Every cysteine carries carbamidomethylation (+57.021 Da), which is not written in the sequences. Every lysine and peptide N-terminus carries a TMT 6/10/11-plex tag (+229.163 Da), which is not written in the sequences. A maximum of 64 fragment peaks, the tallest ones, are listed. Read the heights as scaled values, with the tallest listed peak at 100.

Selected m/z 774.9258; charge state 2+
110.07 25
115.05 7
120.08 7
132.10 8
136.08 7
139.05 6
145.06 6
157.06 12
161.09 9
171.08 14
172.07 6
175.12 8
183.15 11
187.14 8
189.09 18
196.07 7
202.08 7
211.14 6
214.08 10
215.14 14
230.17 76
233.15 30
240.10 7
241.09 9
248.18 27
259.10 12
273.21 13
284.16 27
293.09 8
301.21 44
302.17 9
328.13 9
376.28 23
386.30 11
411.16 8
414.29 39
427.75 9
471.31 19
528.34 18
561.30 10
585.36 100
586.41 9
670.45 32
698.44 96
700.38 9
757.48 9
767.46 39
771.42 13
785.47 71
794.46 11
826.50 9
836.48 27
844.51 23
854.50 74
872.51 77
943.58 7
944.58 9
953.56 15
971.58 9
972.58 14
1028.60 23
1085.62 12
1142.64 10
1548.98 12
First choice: AIGGGLSSVGGGSSTI
Chance of being right: 0.99
PTMs: only the fixed ones; Molecular formula: C62[13C]4H114N17[15N]O24; Precursor error: +0.8 ppm; Intensity explained: 74%; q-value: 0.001
Interpreted peaks: 115.05 int(GG) | 132.10 y1 | 145.06 int(GS) | 161.09 int(ST-CO) | 171.08 int(ST-H2O) | 172.07 int(GGG) | 189.09 int(ST) | 202.08 int(GGS) | 215.14 y2-H2O | 230.17 whole tag | 233.15 y2 | 259.10 int(GGGS) | 273.21 a1 | 301.21 b1 | 302.17 y3-H2O | 386.30 a2 | 414.29 b2 | 471.31 b3 | 528.34 b4 | 585.36 b5 | 670.45 a6 | 698.44 b6 | 757.48 a7 | 767.46 b7-H2O | 785.47 b7 | 844.51 a8 | 854.50 b8-H2O | 872.51 b8 | 943.58 a9 | 944.58 a9 isotope | 953.56 b9-H2O | 971.58 b9 | 1028.60 b10 | 1085.62 b11 | 1142.64 b12

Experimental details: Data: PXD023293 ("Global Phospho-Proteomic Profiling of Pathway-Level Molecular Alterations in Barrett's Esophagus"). The biological material was derived from Homo sapiens. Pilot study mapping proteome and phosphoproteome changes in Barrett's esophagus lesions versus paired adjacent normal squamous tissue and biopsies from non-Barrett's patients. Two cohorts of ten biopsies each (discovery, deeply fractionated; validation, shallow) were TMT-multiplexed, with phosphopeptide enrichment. Sample details: material: esophageal biopsy; multiplexed: Barrett's esophagus, paired adjacent normal and non-Barrett's control biopsies. Enzymatic digestion was performed using trypsin. Spectrometer: Q Exactive HF-X. Processing: isotope clusters collapsed and converted to charge 1; other peaks left as measured.